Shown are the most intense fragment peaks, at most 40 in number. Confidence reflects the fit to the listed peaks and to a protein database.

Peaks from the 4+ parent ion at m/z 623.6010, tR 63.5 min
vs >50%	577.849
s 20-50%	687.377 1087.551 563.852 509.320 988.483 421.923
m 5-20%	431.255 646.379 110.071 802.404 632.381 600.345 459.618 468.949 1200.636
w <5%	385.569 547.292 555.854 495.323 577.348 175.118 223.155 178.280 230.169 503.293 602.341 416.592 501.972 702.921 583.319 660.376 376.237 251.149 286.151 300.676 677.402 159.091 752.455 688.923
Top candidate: [TMT6plex]-STEIK[TMT6plex]HHIVWDSPSLQR [0.99]
Mods: a TMT 6/10/11-plex tag on the N-terminus and a TMT 6/10/11-plex tag on K5
Calculated monoisotopic mass: 2490.3749 Da
Precursor mass error: +0.0 ppm
Matched intensity: 83%
Bonds covered: 12 of 16
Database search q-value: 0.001
Source protein: Complement C3 (C3, A0A8C0NYP3)
Residues: 1354-1370
Measured neutral mass: 2490.375 Da
Order taken from the database: S1-E3, S14-Q16
Peak identities: 175.118 -> y1, 503.293 -> y4, 600.345 -> y5, 300.676 -> y5++, 687.377 -> y6, 802.404 -> y7, 988.483 -> y8, 1087.551 -> y9, 1200.636 -> y10, 547.292 -> b3, 660.376 -> b4, 509.320 -> b5++, 577.849 -> b6++, 385.569 -> b6+++, 646.379 -> b7++, 431.255 -> b7+++, 702.921 -> b8++, 468.949 -> b8+++, 752.455 -> b9++, 501.972 -> b9+++, 602.341 -> b11+++, 286.151 -> y2-NH3, 583.319 -> y5-NH3, 632.381 -> a4, 223.155 -> int HI-CO, 251.149 -> int HI, 495.323 -> int K[TMT6plex]H, 110.071 -> immonium H, 159.091 -> immonium W, 230.169 -> whole tag

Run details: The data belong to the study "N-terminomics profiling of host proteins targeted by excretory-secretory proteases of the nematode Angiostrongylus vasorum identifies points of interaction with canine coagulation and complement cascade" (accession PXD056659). The study covers Canis lupus familiaris and Angiostrongylus vasorum. ProteoMiner enrichment, reduction/alkylation, TMT10plex N-terminal labelling, pooling, trypsin digestion, HPG-ALD polymer negative selection (TAILS), C18 cleanup; nanoLC C18 Orbitrap Fusion Lumos DDA, HCD, positive mode. Conditions of this sample: material: plasma (citrate); health: healthy; tmt channels: Angiostrongylus vasorum ESP-treated and PBS control, 5 dogs each; extract: post-polymer N-terminal peptides (TAILS). The sample was digested using trypsin. The instrument was Orbitrap Fusion Lumos, and the fragmentation method was HCD.